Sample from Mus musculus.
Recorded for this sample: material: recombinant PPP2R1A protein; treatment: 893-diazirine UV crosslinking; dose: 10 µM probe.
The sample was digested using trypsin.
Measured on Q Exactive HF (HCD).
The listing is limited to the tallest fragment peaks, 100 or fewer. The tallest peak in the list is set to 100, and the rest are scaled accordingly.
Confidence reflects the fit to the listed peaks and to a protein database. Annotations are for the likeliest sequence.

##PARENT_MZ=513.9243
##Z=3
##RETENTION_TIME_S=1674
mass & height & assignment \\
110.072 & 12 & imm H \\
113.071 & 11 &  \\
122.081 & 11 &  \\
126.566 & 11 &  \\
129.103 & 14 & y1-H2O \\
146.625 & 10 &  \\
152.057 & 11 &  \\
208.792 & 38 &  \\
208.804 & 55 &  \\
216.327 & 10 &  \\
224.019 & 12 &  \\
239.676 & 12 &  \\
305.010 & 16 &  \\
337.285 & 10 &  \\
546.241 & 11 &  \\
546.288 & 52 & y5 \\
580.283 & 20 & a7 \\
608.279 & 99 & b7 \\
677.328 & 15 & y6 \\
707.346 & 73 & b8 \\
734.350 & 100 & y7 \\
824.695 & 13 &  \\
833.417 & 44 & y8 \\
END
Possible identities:
1) GHEGAGVVVGMGENVK (0.90)
Calculated monoisotopic mass: 1538.7511 Da; Precursor error: -0.0 ppm; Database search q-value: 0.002; Precursor neutral mass: 1538.751 Da; Order not fixed by the main ion series: G1-V7, G12-K16